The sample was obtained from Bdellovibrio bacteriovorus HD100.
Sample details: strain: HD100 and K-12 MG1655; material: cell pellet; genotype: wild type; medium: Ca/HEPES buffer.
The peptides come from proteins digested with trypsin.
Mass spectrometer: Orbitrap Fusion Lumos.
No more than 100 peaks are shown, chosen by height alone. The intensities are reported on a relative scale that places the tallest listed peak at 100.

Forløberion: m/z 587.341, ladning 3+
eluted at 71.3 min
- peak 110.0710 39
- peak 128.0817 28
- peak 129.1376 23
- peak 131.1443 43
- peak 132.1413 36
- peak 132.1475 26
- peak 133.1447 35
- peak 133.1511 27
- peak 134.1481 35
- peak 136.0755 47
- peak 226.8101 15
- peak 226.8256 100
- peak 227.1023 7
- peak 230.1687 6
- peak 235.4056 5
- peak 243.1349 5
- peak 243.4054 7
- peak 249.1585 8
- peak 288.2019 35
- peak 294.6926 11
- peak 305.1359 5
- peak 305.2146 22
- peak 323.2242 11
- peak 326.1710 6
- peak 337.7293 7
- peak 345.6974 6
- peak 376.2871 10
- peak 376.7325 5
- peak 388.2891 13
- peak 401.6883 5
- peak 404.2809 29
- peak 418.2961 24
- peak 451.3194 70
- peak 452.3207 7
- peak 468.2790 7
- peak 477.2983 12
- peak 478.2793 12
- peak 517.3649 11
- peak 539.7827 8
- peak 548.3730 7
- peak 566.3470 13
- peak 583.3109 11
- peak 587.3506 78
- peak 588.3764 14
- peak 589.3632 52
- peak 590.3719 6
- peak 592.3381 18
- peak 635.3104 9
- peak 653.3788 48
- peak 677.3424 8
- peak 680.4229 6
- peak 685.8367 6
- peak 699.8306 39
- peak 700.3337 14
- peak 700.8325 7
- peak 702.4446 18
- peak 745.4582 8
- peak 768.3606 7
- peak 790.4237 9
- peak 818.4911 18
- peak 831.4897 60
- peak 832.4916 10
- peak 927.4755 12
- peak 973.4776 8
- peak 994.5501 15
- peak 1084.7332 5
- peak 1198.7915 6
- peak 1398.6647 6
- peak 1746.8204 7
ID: [TMTpro]-IGNIEYISDK[TMTpro], near certain, 99%
Modified residues: a TMTpro tag on the N-terminus and a TMTpro tag on K10
Elemental formula: C67[13C]14H132N14[15N]4O24
Bond coverage: 8 of 9
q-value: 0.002
Protein: Alanine--tRNA ligase (alaS, P61698)
Protein positions: 260-269
Species: Bdellovibrio bacteriovorus
Ions assigned: 451.32 = y1, 831.49 = b5, 589.36 = b3, 653.38 = y3, 136.08 = imm Y, 131.14 = reporter, 132.14 = reporter, 134.15 = reporter, 133.14 = reporter, 133.15 = reporter, 132.15 = reporter, 418.30 = b1, 129.14 = reporter, 305.21 = intact tag, 702.44 = b4, 994.55 = b6, 566.35 = y2, 832.49 = b5 13C, 452.32 = y1 13C, 590.37 = b3 13C